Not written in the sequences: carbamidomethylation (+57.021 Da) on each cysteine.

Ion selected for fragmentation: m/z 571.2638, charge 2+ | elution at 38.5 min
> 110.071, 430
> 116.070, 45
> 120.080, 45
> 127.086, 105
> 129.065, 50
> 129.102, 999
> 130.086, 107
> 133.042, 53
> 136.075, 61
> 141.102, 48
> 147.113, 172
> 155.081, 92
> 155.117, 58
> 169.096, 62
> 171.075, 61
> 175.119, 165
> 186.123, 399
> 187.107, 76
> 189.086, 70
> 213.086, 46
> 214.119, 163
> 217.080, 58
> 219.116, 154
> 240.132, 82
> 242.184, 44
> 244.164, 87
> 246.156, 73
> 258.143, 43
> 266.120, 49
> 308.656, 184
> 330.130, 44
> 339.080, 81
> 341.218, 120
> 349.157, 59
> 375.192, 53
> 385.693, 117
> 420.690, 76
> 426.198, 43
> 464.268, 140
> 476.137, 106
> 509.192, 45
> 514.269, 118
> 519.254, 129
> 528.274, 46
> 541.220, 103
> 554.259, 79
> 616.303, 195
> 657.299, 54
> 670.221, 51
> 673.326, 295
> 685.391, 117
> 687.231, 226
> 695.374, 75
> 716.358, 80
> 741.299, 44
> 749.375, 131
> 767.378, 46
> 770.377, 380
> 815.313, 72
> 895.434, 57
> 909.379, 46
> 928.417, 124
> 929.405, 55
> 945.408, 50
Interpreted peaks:
339.080,y2 +CC
476.137,y3 +H
687.231,y5 +PN
815.313,y6 +K
928.417,y7 +L
214.119,b2 +NV
186.123,a2
509.192,int. PNHC
110.071,immonium H
133.042,immonium C(cam)
Top hit: NVLKPNHCC
How sure: firm, 99%
PTMs: only the fixed ones
Elemental formula: C46H76N16O14S2
Mass error: -3.3 ppm
Share of listed intensity explained: 23%
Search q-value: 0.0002
Taxon: Mus musculus
Measured neutral mass: 1140.513 Da

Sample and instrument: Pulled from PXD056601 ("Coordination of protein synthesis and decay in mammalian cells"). Sample: Mus musculus. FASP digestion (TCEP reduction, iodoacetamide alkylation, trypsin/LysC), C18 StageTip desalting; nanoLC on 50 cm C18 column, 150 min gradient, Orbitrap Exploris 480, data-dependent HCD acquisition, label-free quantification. The protease used was trypsin. Spectra from Orbitrap Exploris 480, fragmentation method HCD.